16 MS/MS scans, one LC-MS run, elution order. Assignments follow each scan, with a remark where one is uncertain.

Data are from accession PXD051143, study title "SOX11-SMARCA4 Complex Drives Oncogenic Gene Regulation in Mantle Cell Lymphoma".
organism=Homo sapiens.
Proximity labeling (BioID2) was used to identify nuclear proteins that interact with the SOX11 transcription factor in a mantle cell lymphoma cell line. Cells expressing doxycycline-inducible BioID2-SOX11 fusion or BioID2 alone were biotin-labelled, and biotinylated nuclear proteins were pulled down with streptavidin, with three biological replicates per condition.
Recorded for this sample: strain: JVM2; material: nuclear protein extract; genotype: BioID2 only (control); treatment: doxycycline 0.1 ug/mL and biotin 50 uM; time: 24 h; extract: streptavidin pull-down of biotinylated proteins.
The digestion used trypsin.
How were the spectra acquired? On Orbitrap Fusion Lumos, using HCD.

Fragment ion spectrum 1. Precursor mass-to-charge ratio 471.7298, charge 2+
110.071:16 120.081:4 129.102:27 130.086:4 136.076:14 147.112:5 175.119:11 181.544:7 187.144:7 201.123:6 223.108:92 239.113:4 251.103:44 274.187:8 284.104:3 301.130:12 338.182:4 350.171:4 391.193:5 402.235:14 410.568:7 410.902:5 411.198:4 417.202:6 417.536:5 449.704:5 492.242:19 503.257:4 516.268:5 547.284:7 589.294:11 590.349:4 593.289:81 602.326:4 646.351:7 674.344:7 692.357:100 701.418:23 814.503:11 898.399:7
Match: SYVTTS[+27.9949]TR
Reliability: low, 60%
Also possible: SYVTTST[+27.9949]R (very low, 25%)
Protein's organism: Homo sapiens
Ions assigned for the first candidate:
110.071 16 unknown
120.081 4 unknown
129.102 27 unknown
130.086 4 unknown
136.076 14 Y immonium
147.112 5 unknown
175.119 11 y1
181.544 7 unknown
187.144 7 unknown
201.123 6 int. VT
223.108 92 a2
239.113 4 unknown
251.103 44 b2
274.187 8 unknown
284.104 3 unknown
301.130 12 unknown
338.182 4 unknown
350.171 4 b3
391.193 5 y3
402.235 14 unknown
410.568 7 unknown
410.902 5 unknown
411.198 4 unknown
417.202 6 unknown
417.536 5 unknown
449.704 5 unknown
492.242 19 y4
503.257 4 unknown
516.268 5 unknown
547.284 7 unknown
589.294 11 unknown
590.349 4 unknown
593.289 81 y5
602.326 4 unknown
646.351 7 unknown
674.344 7 y6-H2O
692.357 100 y6
701.418 23 unknown
814.503 11 unknown
898.399 7 unknown

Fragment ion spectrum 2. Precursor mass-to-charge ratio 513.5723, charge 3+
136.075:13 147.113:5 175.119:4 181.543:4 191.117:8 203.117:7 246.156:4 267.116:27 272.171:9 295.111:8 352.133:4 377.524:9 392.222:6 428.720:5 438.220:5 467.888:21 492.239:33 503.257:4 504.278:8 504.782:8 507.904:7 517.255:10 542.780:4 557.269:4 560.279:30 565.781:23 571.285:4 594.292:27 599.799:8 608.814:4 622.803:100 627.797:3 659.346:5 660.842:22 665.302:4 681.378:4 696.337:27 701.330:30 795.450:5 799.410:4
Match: M[+15.9949]FGGPGTAS[+27.9949]RPSSSR
Reliability: very low, 20%
Also possible: M[+15.9949]FGGPGTASRPSS[+27.9949]SR (very low, 20%); M[+15.9949]FGGPGTASRPSSS[+27.9949]R (very low, 20%); M[+15.9949]FGGPGTASRPS[+27.9949]SSR (very low, 20%); something else (very low, 20%)
Protein's organism: Homo sapiens
Ions assigned for the first candidate:
136.075 13 unknown
147.113 5 unknown
175.119 4 y1
181.543 4 unknown
191.117 8 unknown
203.117 7 unknown
246.156 4 unknown
267.116 27 a2
272.171 9 unknown
295.111 8 b2
352.133 4 b3
377.524 9 unknown
392.222 6 unknown
428.720 5 unknown
438.220 5 y8++
467.888 21 unknown
492.239 33 parent-CH4SO+++
503.257 4 unknown
504.278 8 unknown
504.782 8 unknown
507.904 7 unknown
517.255 10 y10++
542.780 4 unknown
557.269 4 y11-NH3++
560.279 30 unknown
565.781 23 y11++
571.285 4 unknown
594.292 27 y12++
599.799 8 unknown
608.814 4 unknown
622.803 100 y13++
627.797 3 unknown
659.346 5 unknown
660.842 22 unknown
665.302 4 unknown
681.378 4 unknown
696.337 27 y14++
701.330 30 unknown
795.450 5 unknown
799.410 4 unknown

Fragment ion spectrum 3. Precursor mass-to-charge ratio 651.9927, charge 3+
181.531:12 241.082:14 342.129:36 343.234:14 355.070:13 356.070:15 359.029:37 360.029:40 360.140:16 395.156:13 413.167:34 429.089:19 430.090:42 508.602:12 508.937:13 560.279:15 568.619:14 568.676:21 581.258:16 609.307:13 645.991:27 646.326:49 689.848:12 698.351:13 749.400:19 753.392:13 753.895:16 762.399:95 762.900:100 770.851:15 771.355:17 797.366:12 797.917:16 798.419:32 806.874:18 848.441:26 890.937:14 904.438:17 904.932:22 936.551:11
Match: unidentified

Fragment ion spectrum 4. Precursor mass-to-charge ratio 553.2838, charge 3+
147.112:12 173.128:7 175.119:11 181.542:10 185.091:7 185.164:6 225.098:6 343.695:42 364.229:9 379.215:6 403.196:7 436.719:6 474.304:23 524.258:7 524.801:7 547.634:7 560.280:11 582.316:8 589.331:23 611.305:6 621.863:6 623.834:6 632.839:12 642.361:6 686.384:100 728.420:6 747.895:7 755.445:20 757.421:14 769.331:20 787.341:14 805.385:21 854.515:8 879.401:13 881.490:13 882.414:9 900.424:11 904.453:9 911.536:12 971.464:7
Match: NLHM[+15.9949]TSSLAPDSLVR selected as M+1
Reliability: fairly high, 85%
Also possible: NLH[+15.9949]MTSSLAPDSLVR selected as M+1 (very low, 5%)
PTMs: oxidation on M4
Formula: C69H117N21O24S
Backbone bonds with an ion: 6 of 14
Protein's organism: Homo sapiens
Ions assigned for the first candidate:
147.112 12 unknown
173.128 7 unknown
175.119 11 y1
181.542 10 unknown
185.091 7 unknown
185.164 6 unknown
225.098 6 unknown
343.695 42 y6++
364.229 9 unknown
379.215 6 y7++
403.196 7 unknown
436.719 6 unknown
474.304 23 y4
524.258 7 unknown
524.801 7 unknown
547.634 7 unknown
560.280 11 unknown
582.316 8 unknown
589.331 23 y5
611.305 6 unknown
621.863 6 unknown
623.834 6 unknown
632.839 12 unknown
642.361 6 unknown
686.384 100 y6
728.420 6 unknown
747.895 7 unknown
755.445 20 unknown
757.421 14 y7
769.331 20 b7-H2O
787.341 14 b7
805.385 21 unknown
854.515 8 unknown
879.401 13 unknown
881.490 13 unknown
882.414 9 b8-H2O
900.424 11 b8
904.453 9 unknown
911.536 12 unknown
971.464 7 b9

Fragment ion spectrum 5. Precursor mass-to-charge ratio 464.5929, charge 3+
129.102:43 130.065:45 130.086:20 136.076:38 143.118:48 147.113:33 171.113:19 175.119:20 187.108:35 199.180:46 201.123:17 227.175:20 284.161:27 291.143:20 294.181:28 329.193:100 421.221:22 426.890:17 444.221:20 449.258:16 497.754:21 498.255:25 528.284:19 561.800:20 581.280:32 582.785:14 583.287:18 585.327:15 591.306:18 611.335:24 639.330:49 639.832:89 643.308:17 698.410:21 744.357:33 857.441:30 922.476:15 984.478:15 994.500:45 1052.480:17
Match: GIVK[+72.0211]DIIHDPGR
Reliability: low, 45%
Also possible: something else (low, 55%)
Ions assigned:
129.102 43 unknown
130.065 45 unknown
130.086 20 unknown
136.076 38 unknown
143.118 48 a2
147.113 33 unknown
171.113 19 b2
175.119 20 y1
187.108 35 unknown
199.180 46 unknown
201.123 17 unknown
227.175 20 unknown
284.161 27 b5-H2O++
291.143 20 y5++
294.181 28 unknown
329.193 100 y3
421.221 22 unknown
426.890 17 unknown
444.221 20 y4
449.258 16 unknown
497.754 21 unknown
498.255 25 unknown
528.284 19 unknown
561.800 20 y9++
581.280 32 y5
582.785 14 unknown
583.287 18 unknown
585.327 15 b5
591.306 18 unknown
611.335 24 y10++
639.330 49 unknown
639.832 89 unknown
643.308 17 unknown
698.410 21 b6
744.357 33 unknown
857.441 30 unknown
922.476 15 y8
984.478 15 unknown
994.500 45 unknown
1052.480 17 unknown

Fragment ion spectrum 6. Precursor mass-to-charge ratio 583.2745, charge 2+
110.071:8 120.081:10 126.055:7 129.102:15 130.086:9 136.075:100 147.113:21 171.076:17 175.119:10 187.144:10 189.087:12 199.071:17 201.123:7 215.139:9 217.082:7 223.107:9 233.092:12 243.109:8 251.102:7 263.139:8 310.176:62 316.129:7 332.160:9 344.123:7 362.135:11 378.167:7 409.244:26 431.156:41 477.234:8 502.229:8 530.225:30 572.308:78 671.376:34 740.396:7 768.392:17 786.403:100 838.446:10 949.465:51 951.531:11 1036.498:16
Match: ESYS[+27.9949]VYVYK
Reliability: fairly high, 90%
PTMs: formylation on S4
Formula: C55H76N10O18
Backbone bonds with an ion: 8 of 8
Ions assigned:
110.071 8 unknown
120.081 10 unknown
126.055 7 unknown
129.102 15 y1-H2O
130.086 9 y1-NH3
136.075 100 Y immonium
147.113 21 y1
171.076 17 unknown
175.119 10 unknown
187.144 10 unknown
189.087 12 a2
199.071 17 b2-H2O
201.123 7 unknown
215.139 9 unknown
217.082 7 b2
223.107 9 int. SY-CO
233.092 12 int. SY-H2O
243.109 8 unknown
251.102 7 int. SY
263.139 8 int. VY
310.176 62 y2
316.129 7 unknown
332.160 9 unknown
344.123 7 unknown
362.135 11 b3-H2O
378.167 7 int. YS[+27.9949]V
409.244 26 y3
431.156 41 unknown
477.234 8 int. S[+27.9949]VYV
502.229 8 unknown
530.225 30 unknown
572.308 78 y4
671.376 34 y5
740.396 7 unknown
768.392 17 y6-H2O
786.403 100 y6
838.446 10 unknown
949.465 51 y7
951.531 11 unknown
1036.498 16 y8

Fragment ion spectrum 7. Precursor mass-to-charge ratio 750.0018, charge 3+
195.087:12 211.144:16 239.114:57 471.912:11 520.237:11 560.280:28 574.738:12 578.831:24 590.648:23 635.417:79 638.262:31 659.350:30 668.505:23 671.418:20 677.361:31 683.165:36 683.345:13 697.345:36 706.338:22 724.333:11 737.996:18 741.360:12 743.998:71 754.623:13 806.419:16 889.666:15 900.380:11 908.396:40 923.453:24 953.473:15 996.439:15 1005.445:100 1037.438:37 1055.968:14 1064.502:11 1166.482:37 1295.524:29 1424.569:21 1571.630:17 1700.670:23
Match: HTPLVEFEEEESDK[+58.0055]RESE
Reliability: medium, 75%
Also possible: something else (very low, 25%)
Ions assigned:
195.087 12 unknown
211.144 16 int. PL
239.114 57 b2
471.912 11 unknown
520.237 11 y4
560.280 28 unknown
574.738 12 y9-H2O++
578.831 24 unknown
590.648 23 unknown
635.417 79 unknown
638.262 31 unknown
659.350 30 b6-H2O
668.505 23 unknown
671.418 20 unknown
677.361 31 b6
683.165 36 unknown
683.345 13 unknown
697.345 36 unknown
706.338 22 y5
724.333 11 unknown
737.996 18 unknown
741.360 12 unknown
743.998 71 parent-H2O+++
754.623 13 unknown
806.419 16 b7-H2O
889.666 15 unknown
900.380 11 y14++
908.396 40 y7
923.453 24 unknown
953.473 15 b8
996.439 15 y16-H2O++
1005.445 100 y16++
1037.438 37 y8
1055.968 14 y17++
1064.502 11 b9-H2O
1166.482 37 y9
1295.524 29 y10
1424.569 21 y11
1571.630 17 y12
1700.670 23 y13

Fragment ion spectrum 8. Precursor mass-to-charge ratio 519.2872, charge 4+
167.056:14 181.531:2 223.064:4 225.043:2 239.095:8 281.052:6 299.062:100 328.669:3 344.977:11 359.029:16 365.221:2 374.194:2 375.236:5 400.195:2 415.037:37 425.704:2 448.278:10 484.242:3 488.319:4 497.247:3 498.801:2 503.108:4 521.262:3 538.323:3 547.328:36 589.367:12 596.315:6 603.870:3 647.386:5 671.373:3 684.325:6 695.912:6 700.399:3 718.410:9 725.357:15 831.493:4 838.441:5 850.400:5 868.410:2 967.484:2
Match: VHHFYPSLPTPLLRPSGR
Reliability: fairly high, 90%
PTMs: none
Formula: C97H148N28O23
Backbone bonds with an ion: 8 of 17
Protein's organism: Homo sapiens
Ions assigned:
167.056 14 unknown
181.531 2 unknown
223.064 4 unknown
225.043 2 unknown
239.095 8 unknown
281.052 6 unknown
299.062 100 unknown
328.669 3 unknown
344.977 11 unknown
359.029 16 unknown
365.221 2 y10+++
374.194 2 b3
375.236 5 unknown
400.195 2 unknown
415.037 37 unknown
425.704 2 b7-H2O++
448.278 10 y8++
484.242 3 unknown
488.319 4 unknown
497.247 3 unknown
498.801 2 y9++
503.108 4 unknown
521.262 3 b4
538.323 3 y10-H2O++
547.328 36 y10++
589.367 12 unknown
596.315 6 unknown
603.870 3 y11++
647.386 5 y12++
671.373 3 unknown
684.325 6 b5
695.912 6 y13++
700.399 3 unknown
718.410 9 unknown
725.357 15 unknown
831.493 4 unknown
838.441 5 unknown
850.400 5 b7-H2O
868.410 2 b7
967.484 2 unknown

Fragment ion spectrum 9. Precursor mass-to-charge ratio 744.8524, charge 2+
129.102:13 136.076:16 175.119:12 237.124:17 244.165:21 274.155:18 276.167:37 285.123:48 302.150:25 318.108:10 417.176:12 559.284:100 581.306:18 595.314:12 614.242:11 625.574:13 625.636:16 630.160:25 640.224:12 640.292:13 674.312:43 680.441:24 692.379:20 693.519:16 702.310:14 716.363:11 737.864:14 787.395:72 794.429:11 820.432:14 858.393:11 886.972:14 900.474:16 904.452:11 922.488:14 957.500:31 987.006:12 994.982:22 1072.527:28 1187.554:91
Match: VW[+15.9949]DDGIIDPADTR
Reliability: medium, 75%
Also possible: something else (very low, 25%)
Ions assigned:
129.102 13 unknown
136.076 16 unknown
175.119 12 y1
237.124 17 unknown
244.165 21 unknown
274.155 18 a2
276.167 37 y2
285.123 48 unknown
302.150 25 b2
318.108 10 int. W[+15.9949]D
417.176 12 b3
559.284 100 y5
581.306 18 unknown
595.314 12 unknown
614.242 11 unknown
625.574 13 unknown
625.636 16 unknown
630.160 25 unknown
640.224 12 unknown
640.292 13 unknown
674.312 43 y6
680.441 24 unknown
692.379 20 unknown
693.519 16 unknown
702.310 14 b6
716.363 11 unknown
737.864 14 unknown
787.395 72 y7
794.429 11 unknown
820.432 14 unknown
858.393 11 unknown
886.972 14 unknown
900.474 16 y8
904.452 11 unknown
922.488 14 unknown
957.500 31 y9
987.006 12 unknown
994.982 22 unknown
1072.527 28 y10
1187.554 91 y11

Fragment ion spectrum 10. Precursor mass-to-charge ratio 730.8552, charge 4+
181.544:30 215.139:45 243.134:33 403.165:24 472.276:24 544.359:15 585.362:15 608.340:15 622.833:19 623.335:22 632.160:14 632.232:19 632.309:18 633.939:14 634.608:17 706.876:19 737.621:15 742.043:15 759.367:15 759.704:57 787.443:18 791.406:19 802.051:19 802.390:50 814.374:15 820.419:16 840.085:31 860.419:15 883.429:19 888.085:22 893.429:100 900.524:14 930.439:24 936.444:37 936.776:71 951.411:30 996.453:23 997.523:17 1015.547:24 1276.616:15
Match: IEC[+57.0215]LQGDRDLC[+57.0215]SLDTQDLQDQLKR selected as M+1
Reliability: fairly high, 90%
PTMs: carbamidomethylation on C3 and carbamidomethylation on C11
Formula: C118H199N37O45S2
Backbone bonds with an ion: 10 of 23
Protein's organism: Homo sapiens
Ions assigned:
181.544 30 unknown
215.139 45 a2
243.134 33 b2
403.165 24 b3
472.276 24 unknown
544.359 15 y4
585.362 15 unknown
608.340 15 unknown
622.833 19 y10++
623.335 22 y10++ isotope
632.160 14 unknown
632.232 19 unknown
632.309 18 unknown
633.939 14 unknown
634.608 17 unknown
706.876 19 unknown
737.621 15 unknown
742.043 15 unknown
759.367 15 y19+++
759.704 57 y19+++ isotope
787.443 18 y6
791.406 19 unknown
802.051 19 y20+++
802.390 50 y20+++ isotope
814.374 15 unknown
820.419 16 unknown
840.085 31 unknown
860.419 15 y14++
883.429 19 unknown
888.085 22 unknown
893.429 100 unknown
900.524 14 y7
930.439 24 unknown
936.444 37 unknown
936.776 71 unknown
951.411 30 unknown
996.453 23 unknown
997.523 17 unknown
1015.547 24 y8
1276.616 15 unknown

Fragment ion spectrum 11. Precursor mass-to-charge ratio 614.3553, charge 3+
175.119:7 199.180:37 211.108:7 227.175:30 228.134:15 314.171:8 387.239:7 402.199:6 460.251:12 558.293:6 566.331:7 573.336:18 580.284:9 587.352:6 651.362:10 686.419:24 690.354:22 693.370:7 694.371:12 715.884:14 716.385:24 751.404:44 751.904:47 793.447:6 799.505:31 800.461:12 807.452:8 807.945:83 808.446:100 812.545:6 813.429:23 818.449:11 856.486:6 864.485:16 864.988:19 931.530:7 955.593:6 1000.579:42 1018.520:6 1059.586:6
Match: ILLAELEQLKGQGK[+58.0055]SR
Reliability: medium, 65%
Also possible: something else (very low, 35%)
Ions assigned:
175.119 7 y1
199.180 37 a2
211.108 7 unknown
227.175 30 b2
228.134 15 unknown
314.171 8 int. LAE
387.239 7 unknown
402.199 6 unknown
460.251 12 unknown
558.293 6 unknown
566.331 7 unknown
573.336 18 unknown
580.284 9 unknown
587.352 6 unknown
651.362 10 y11++
686.419 24 unknown
690.354 22 y6
693.370 7 unknown
694.371 12 unknown
715.884 14 y12++
716.385 24 y12++ isotope
751.404 44 y13++
751.904 47 y13++ isotope
793.447 6 unknown
799.505 31 unknown
800.461 12 unknown
807.452 8 unknown
807.945 83 y14++
808.446 100 y14++ isotope
812.545 6 unknown
813.429 23 unknown
818.449 11 y7
856.486 6 unknown
864.485 16 y15++
864.988 19 y15++ isotope
931.530 7 y8
955.593 6 unknown
1000.579 42 unknown
1018.520 6 unknown
1059.586 6 y9

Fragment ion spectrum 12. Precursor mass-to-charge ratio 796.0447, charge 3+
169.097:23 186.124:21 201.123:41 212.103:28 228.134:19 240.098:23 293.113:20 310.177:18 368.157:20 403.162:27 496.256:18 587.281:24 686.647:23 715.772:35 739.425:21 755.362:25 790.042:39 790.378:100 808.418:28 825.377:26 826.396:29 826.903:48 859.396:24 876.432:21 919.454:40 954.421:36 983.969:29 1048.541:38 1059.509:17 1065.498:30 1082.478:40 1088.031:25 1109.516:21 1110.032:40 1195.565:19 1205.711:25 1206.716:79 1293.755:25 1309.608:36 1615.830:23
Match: QQYESVAAK[+72.0211]NLQEAEEWYK
Reliability: low, 50%
Also possible: something else (low, 50%)
Ions assigned:
169.097 23 unknown
186.124 21 unknown
201.123 41 unknown
212.103 28 unknown
228.134 19 int. NL
240.098 23 b2-NH3
293.113 20 int. YE
310.177 18 y2
368.157 20 unknown
403.162 27 b3-NH3
496.256 18 y3
587.281 24 b10-H2O++
686.647 23 unknown
715.772 35 unknown
739.425 21 unknown
755.362 25 y11++
790.042 39 parent-H2O+++
790.378 100 parent-NH3+++
808.418 28 unknown
825.377 26 y6
826.396 29 y13++
826.903 48 y13++ isotope
859.396 24 b8-H2O
876.432 21 unknown
919.454 40 y15++
954.421 36 y7
983.969 29 y16++
1048.541 38 unknown
1059.509 17 b9-H2O
1065.498 30 y17++
1082.478 40 y8
1088.031 25 unknown
1109.516 21 unknown
1110.032 40 unknown
1195.565 19 y9
1205.711 25 unknown
1206.716 79 unknown
1293.755 25 unknown
1309.608 36 y10
1615.830 23 unknown

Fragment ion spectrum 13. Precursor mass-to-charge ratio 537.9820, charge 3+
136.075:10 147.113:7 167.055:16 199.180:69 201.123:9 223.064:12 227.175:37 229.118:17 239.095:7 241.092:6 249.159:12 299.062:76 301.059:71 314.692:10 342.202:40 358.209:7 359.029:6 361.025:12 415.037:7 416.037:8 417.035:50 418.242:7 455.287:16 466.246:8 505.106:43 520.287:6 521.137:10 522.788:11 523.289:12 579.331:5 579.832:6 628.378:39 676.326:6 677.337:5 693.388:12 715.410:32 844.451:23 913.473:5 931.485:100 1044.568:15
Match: IILDLISESPIK[+58.0055]GR
Reliability: medium, 70%
Also possible: something else (very low, 30%)
Ions assigned:
136.075 10 unknown
147.113 7 unknown
167.055 16 unknown
199.180 69 a2
201.123 9 int. IS
223.064 12 unknown
227.175 37 b2
229.118 17 int. LD
239.095 7 unknown
241.092 6 unknown
249.159 12 unknown
299.062 76 unknown
301.059 71 unknown
314.692 10 y5++
342.202 40 int. ILD
358.209 7 y6++
359.029 6 unknown
361.025 12 unknown
415.037 7 unknown
416.037 8 unknown
417.035 50 unknown
418.242 7 y3
455.287 16 b4
466.246 8 y8++
505.106 43 unknown
520.287 6 unknown
521.137 10 unknown
522.788 11 y9++
523.289 12 y9++ isotope
579.331 5 y10++
579.832 6 y10++ isotope
628.378 39 y5
676.326 6 unknown
677.337 5 unknown
693.388 12 y12++
715.410 32 y6
844.451 23 y7
913.473 5 y8-H2O
931.485 100 y8
1044.568 15 y9

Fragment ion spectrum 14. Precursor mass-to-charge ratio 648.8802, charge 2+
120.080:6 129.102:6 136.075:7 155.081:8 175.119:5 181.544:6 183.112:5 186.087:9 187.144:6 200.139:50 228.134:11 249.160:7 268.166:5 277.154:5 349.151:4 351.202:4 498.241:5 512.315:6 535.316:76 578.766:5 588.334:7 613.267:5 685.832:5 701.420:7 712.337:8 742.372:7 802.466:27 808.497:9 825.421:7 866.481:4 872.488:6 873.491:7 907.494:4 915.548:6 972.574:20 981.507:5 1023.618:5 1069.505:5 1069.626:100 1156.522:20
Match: NIPGITLLNVS[+27.9949]K
Reliability: fairly high, 85%
Also possible: something else (very low, 15%)
PTMs: formylation on S11
Formula: C58H101N15O18
Backbone bonds with an ion: 6 of 11
Protein's organism: Homo sapiens
Ions assigned:
120.080 6 unknown
129.102 6 y1-H2O
136.075 7 unknown
155.081 8 int. PG
175.119 5 unknown
181.544 6 unknown
183.112 5 unknown
186.087 9 unknown
187.144 6 unknown
200.139 50 a2
228.134 11 b2
249.160 7 unknown
268.166 5 int. IPG
277.154 5 unknown
349.151 4 unknown
351.202 4 unknown
498.241 5 unknown
512.315 6 unknown
535.316 76 y10++
578.766 5 unknown
588.334 7 y5
613.267 5 unknown
685.832 5 unknown
701.420 7 y6
712.337 8 unknown
742.372 7 unknown
802.466 27 y7
808.497 9 unknown
825.421 7 unknown
866.481 4 unknown
872.488 6 unknown
873.491 7 unknown
907.494 4 unknown
915.548 6 y8
972.574 20 y9
981.507 5 unknown
1023.618 5 unknown
1069.505 5 unknown
1069.626 100 y10
1156.522 20 unknown

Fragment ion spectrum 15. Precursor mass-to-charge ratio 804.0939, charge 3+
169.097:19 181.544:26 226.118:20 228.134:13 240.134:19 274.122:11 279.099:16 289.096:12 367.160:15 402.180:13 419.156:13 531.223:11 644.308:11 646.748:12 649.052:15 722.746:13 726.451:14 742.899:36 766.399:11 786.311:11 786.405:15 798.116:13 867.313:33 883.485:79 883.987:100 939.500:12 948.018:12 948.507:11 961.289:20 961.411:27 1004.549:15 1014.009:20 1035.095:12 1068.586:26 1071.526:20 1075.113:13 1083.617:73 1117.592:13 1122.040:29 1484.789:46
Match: LC[+57.0215]GALEPALPAQAKEELAAAMVR selected as M+1
Reliability: fairly high, 90%
PTMs: carbamidomethylation on C2
Formula: C104H177N29O32S2
Backbone bonds with an ion: 4 of 22
Protein's organism: Homo sapiens
Ions assigned:
169.097 19 unknown
181.544 26 unknown
226.118 20 unknown
228.134 13 unknown
240.134 19 unknown
274.122 11 b2
279.099 16 unknown
289.096 12 int. C[+57.0215]GA
367.160 15 unknown
402.180 13 b4
419.156 13 unknown
531.223 11 unknown
644.308 11 b6
646.748 12 unknown
649.052 15 unknown
722.746 13 unknown
726.451 14 unknown
742.899 36 y14++
766.399 11 b15-H2O++
786.311 11 unknown
786.405 15 unknown
798.116 13 unknown
867.313 33 unknown
883.485 79 y17++
883.987 100 y17++ isotope
939.500 12 y18-NH3++
948.018 12 unknown
948.507 11 unknown
961.289 20 unknown
961.411 27 unknown
1004.549 15 y19++
1014.009 20 unknown
1035.095 12 unknown
1068.586 26 y21++
1071.526 20 unknown
1075.113 13 unknown
1083.617 73 unknown
1117.592 13 unknown
1122.040 29 unknown
1484.789 46 y14

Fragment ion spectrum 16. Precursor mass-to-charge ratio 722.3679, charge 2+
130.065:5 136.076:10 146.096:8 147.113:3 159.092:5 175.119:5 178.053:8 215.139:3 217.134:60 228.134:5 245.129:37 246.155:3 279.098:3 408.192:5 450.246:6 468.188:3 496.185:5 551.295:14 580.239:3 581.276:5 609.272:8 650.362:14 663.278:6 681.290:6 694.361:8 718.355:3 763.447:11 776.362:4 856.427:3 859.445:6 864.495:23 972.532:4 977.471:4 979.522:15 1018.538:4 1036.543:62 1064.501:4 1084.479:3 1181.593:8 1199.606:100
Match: [+26.0157]-AFYGDTLVTGFAR
Reliability: medium, 80%
Also possible: something else (very low, 20%)
Ions assigned:
130.065 5 unknown
136.076 10 Y immonium
146.096 8 unknown
147.113 3 unknown
159.092 5 unknown
175.119 5 y1
178.053 8 unknown
215.139 3 int. TL
217.134 60 a2
228.134 5 unknown
245.129 37 b2
246.155 3 y2
279.098 3 unknown
408.192 5 b3
450.246 6 y4
468.188 3 unknown
496.185 5 unknown
551.295 14 y5
580.239 3 b5
581.276 5 unknown
609.272 8 unknown
650.362 14 y6
663.278 6 b6-H2O
681.290 6 b6
694.361 8 unknown
718.355 3 unknown
763.447 11 y7
776.362 4 b7-H2O
856.427 3 unknown
859.445 6 unknown
864.495 23 y8
972.532 4 unknown
977.471 4 unknown
979.522 15 y9
1018.538 4 y10-H2O
1036.543 62 y10
1064.501 4 unknown
1084.479 3 unknown
1181.593 8 y11-H2O
1199.606 100 y11